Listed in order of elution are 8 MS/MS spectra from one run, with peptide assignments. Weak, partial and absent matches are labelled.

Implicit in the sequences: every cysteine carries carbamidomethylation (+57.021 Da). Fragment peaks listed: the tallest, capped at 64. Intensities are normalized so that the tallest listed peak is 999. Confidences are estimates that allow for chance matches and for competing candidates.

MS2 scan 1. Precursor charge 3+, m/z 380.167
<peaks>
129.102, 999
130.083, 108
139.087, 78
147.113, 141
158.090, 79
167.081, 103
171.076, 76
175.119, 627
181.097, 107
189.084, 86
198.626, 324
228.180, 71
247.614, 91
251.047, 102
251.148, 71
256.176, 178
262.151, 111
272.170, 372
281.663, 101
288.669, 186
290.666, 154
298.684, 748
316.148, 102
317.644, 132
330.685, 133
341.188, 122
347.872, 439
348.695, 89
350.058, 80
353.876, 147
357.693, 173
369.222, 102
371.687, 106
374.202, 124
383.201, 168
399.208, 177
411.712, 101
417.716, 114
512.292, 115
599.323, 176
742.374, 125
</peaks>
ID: STSS(+79.97)PSLHSR (highly likely)
Calculated monoisotopic mass: 1137.4816 Da | Cleavages seen: 7 of 9 | Observed mass: 1137.479 Da | Residues the ladder does not order: S1-T2, S3-S4
Fragment ions: 175.12 y1, 262.15 y2, 399.21 y3, 512.29 y4, 599.32 y5, 348.70 y6^2+, 189.08 b2, 158.09 y1-NH3, 383.20 y7-H3PO4^2+, 171.08 b2-H2O

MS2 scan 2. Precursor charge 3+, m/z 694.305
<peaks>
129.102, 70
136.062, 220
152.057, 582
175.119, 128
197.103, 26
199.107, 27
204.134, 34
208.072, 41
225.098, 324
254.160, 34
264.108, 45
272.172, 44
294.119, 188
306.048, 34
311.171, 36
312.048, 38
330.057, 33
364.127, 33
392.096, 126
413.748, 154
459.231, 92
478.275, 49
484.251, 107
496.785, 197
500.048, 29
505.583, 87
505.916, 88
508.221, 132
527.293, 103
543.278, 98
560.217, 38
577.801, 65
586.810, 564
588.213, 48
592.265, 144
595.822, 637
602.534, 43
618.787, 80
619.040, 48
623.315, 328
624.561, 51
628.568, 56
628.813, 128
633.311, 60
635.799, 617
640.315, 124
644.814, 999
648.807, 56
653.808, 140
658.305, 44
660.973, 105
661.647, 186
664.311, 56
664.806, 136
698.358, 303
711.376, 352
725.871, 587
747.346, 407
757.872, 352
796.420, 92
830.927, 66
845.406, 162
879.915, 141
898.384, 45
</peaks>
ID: SHS(+79.97)PVPAAAPAHS(+79.97)PSPASPR (highly likely)
Calculated monoisotopic mass: 2079.8929 Da | Cleavages seen: 9 of 19 | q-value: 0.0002 | Observed mass: 2079.893 Da | Residues the ladder does not order: S1-H2, P4-V5, P6-A9, P10-A11, H12-S13, P14-S15, P16-S18
Fragment ions: 175.12 y1, 272.17 y2, 527.29 y5, 711.38 y7, 508.22 y9^2+, 592.27 y11^2+, 747.35 y15^2+, 845.41 y17^2+, 225.10 b2, 392.10 b3, 588.21 b5, 898.38 b9, 254.16 y2-H2O, 459.23 y9-H3PO4^2+, 543.28 y11-H3PO4^2+, 698.36 y15-H3PO4^2+, 796.42 y17-H3PO4^2+, 879.92 y18-H3PO4^2+, 294.12 b3-H3PO4, 197.10 a2, 661.65 parent-H3PO4^3+, 311.17 internal PAAA, 364.13 internal S(+79.97)PV

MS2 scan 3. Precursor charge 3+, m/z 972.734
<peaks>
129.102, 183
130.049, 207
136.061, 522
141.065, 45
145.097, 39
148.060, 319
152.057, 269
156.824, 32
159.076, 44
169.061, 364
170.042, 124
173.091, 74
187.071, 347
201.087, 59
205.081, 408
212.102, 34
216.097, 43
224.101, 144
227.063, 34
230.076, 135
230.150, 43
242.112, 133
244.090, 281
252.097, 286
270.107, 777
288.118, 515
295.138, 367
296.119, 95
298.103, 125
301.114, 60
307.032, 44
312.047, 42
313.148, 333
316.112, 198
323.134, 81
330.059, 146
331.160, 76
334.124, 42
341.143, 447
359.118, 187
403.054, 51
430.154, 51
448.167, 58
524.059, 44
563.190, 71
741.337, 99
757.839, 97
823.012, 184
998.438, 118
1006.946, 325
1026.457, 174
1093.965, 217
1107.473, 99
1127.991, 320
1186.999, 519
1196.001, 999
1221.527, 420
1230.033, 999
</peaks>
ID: EGTAPS(+79.97)ENGETKAEEAQKTESVDNEGE (about even); else EGTAPSENGET(+79.97)KAEEAQKTESVDNEGE (less likely); else EGTAPSENGETKAEEAQKTES(+79.97)VDNEGE (less likely); else EGTAPSENGETKAEEAQKT(+79.97)ESVDNEGE (less likely)
The fragments leave the site open.
Observed mass: 2915.180 Da
Fragment ions for the first candidate: 148.06 y1, 205.08 y2, 334.12 y3, 448.17 y4, 563.19 y5, 1107.47 y10, 187.07 b2, 288.12 b3, 130.05 y1-H2O, 316.11 y3-H2O, 430.15 y4-H2O, 169.06 b2-H2O, 270.11 b3-H2O, 341.14 b4-H2O, 159.08 a2, 301.11 internal ENG, 359.12 internal DNE

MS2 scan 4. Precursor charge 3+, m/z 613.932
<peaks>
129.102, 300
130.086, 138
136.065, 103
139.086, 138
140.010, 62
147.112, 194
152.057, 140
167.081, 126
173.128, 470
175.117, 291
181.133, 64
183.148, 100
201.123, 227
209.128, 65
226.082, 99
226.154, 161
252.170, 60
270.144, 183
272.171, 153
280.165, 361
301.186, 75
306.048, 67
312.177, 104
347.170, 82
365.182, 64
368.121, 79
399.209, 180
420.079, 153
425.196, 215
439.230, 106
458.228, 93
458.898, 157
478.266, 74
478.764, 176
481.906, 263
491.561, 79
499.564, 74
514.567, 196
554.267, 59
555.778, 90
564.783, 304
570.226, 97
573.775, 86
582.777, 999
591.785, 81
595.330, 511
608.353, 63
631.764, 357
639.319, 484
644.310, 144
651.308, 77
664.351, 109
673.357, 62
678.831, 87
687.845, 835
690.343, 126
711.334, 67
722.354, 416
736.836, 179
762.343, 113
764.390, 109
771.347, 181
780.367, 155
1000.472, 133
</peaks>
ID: SLS(+79.97)PLGGRDDS(+79.97)PVSHR (almost certain)
Calculated monoisotopic mass: 1838.7714 Da | Cleavages seen: 7 of 15 | Observed mass: 1838.774 Da | Residues the ladder does not order: S1-L2, P4-L5, G6-S11, P12-V13
Fragment ions: 175.12 y1, 312.18 y2, 399.21 y3, 595.33 y5, 631.76 y11^2+, 736.84 y13^2+, 491.56 y13^3+, 201.12 b2, 368.12 b3, 664.35 y6-H3PO4, 554.27 y10-H3PO4^2+, 582.78 y11-H3PO4^2+, 639.32 y12-H3PO4^2+, 687.85 y13-H3PO4^2+, 771.35 y14-H3PO4^2+, 270.14 b3-H3PO4, 173.13 a2

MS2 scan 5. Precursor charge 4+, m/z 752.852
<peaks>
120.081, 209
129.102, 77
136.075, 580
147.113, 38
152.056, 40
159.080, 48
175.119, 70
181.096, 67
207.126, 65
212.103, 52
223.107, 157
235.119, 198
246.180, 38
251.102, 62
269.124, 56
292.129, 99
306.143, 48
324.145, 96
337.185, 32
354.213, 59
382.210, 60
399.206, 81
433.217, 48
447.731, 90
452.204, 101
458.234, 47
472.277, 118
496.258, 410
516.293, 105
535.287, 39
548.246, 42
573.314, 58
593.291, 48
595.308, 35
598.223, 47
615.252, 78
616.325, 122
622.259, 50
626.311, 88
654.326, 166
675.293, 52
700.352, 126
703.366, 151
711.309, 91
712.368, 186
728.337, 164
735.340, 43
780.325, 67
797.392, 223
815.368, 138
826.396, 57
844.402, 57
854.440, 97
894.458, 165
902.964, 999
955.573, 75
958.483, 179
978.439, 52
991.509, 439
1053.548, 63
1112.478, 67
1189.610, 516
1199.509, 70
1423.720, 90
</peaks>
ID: YS(+79.97)PNNGLSYQPNGLPHPTPPPPQHYR (more likely than not); else YSPNNGLS(+79.97)YQPNGLPHPTPPPPQHYR (less likely); else YSPNNGLSY(+79.97)QPNGLPHPTPPPPQHYR (less likely)
The fragments leave the site open.
Observed mass: 3007.379 Da
Fragment ions for the first candidate: 175.12 y1, 700.35 y5, 399.21 y6^2+, 894.46 y7, 447.73 y7^2+, 991.51 y8, 496.26 y8^2+, 1189.61 y10, 595.31 y10^2+, 1423.72 y12, 712.37 y12^2+, 854.44 y15^2+, 902.96 y16^2+, 958.48 y17-NH3^2+, 615.25 b6-H3PO4, 728.34 b7-H3PO4, 815.37 b8-H3PO4, 978.44 b9-H3PO4, 207.13 internal PH-CO, 212.10 internal PN, 223.11 internal SY-CO, 235.12 internal PH, 251.10 internal SY, 269.12 internal PNG, 292.13 internal YQ, 382.21 internal PNGL, 433.22 internal PHPT, 136.08 Imm-Y

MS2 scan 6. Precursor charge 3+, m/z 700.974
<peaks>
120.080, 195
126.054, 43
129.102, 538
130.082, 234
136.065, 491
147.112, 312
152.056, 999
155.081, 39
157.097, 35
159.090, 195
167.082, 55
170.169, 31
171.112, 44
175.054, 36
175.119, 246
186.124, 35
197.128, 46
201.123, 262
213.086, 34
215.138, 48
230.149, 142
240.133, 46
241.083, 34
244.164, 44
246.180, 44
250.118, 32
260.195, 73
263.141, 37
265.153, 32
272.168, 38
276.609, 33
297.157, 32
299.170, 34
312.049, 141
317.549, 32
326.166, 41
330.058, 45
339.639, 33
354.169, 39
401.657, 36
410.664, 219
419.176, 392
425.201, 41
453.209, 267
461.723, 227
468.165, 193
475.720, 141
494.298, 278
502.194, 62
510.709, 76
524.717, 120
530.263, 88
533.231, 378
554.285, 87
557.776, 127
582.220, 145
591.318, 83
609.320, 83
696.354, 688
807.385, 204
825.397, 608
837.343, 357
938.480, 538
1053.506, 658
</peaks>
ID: TKS(+79.97)HDDGNIDLESDSFLK (highly likely); else T(+79.97)KSHDDGNIDLESDSFLK (less likely)
The fragments leave the site open.
Calculated monoisotopic mass: 2099.9049 Da | Cleavages seen: 10 of 17 | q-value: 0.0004 | Observed mass: 2099.900 Da | Residues the ladder does not order: T1-K2, S3-N8, S15-F16
Fragment ions for the first candidate: 147.11 y1, 260.20 y2, 494.30 y4, 609.32 y5, 696.35 y6, 825.40 y7, 938.48 y8, 1053.51 y9, 230.15 b2, 468.17 b8^2+, 582.22 b10^2+, 129.10 y1-H2O, 807.39 y7-H2O, 299.17 b3-H3PO4, 837.34 b8-H3PO4, 419.18 b8-H3PO4^2+, 475.72 b9-H3PO4^2+, 533.23 b10-H3PO4^2+, 120.08 Imm-F

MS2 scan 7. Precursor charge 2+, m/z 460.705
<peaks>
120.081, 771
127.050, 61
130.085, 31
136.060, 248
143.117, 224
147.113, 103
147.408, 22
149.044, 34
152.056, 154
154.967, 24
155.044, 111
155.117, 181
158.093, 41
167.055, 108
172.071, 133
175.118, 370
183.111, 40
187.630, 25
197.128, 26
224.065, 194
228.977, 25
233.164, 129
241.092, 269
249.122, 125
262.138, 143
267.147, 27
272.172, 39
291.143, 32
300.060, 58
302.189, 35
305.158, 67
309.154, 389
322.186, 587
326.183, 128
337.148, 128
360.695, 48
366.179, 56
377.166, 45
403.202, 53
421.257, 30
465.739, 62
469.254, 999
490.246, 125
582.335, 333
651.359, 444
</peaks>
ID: GNS(+79.97)LFFR (almost certain)
Calculated monoisotopic mass: 919.3953 Da | Cleavages seen: 5 of 6 | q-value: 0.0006 | Observed mass: 919.395 Da | Residues the ladder does not order: G1-N2
Fragment ions: 175.12 y1, 322.19 y2, 469.25 y3, 582.34 y4, 172.07 b2, 158.09 y1-NH3, 305.16 y2-NH3, 651.36 y5-H3PO4, 326.18 y5-H3PO4^2+, 155.04 b2-NH3, 241.09 b3-H3PO4, 120.08 Imm-F

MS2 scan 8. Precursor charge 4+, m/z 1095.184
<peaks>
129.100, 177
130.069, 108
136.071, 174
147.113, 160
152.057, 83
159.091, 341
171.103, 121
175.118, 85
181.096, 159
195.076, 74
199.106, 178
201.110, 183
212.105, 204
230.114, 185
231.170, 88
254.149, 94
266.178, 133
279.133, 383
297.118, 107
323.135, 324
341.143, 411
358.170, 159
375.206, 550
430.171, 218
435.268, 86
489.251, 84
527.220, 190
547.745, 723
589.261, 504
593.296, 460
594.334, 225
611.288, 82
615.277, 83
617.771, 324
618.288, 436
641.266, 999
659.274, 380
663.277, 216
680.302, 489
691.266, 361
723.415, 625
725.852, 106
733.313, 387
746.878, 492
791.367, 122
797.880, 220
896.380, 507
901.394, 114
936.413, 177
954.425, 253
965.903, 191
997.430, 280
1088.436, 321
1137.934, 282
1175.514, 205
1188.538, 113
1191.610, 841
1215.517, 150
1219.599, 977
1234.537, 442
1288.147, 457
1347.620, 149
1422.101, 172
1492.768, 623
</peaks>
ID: QTQWDPPTWES(+79.97)PGDDASLEHEAEMDLGT(+79.97)PTYDENPMK (more likely than not); else QTQWDPPTWESPGDDAS(+79.97)LEHEAEMDLGT(+79.97)PTYDENPMK (less likely)
The fragments leave the site open.
Observed mass: 4376.707 Da
Fragment ions for the first candidate: 147.11 y1, 375.21 y3, 489.25 y4, 618.29 y5, 733.31 y6, 896.38 y7, 997.43 y8, 547.75 y9^2+, 230.11 b2, 358.17 b3, 659.27 b5, 954.43 b8, 129.10 y1-H2O, 589.26 y10-H3PO4^2+, 1234.54 y11-H3PO4, 617.77 y11-H3PO4^2+, 1347.62 y12-H3PO4, 212.11 b2-H2O, 341.14 b3-NH3, 527.22 b4-NH3, 641.27 b5-H2O, 936.41 b8-H2O, 181.10 internal PT-H2O, 199.11 internal PT, 430.17 internal QWD, 159.09 Imm-W

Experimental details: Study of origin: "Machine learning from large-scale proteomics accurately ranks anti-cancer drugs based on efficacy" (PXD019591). Sample origin: Homo sapiens. Experimental condition: material: cancer cell line. The sample was digested using trypsin. Mass spectrometer used: Q Exactive Plus.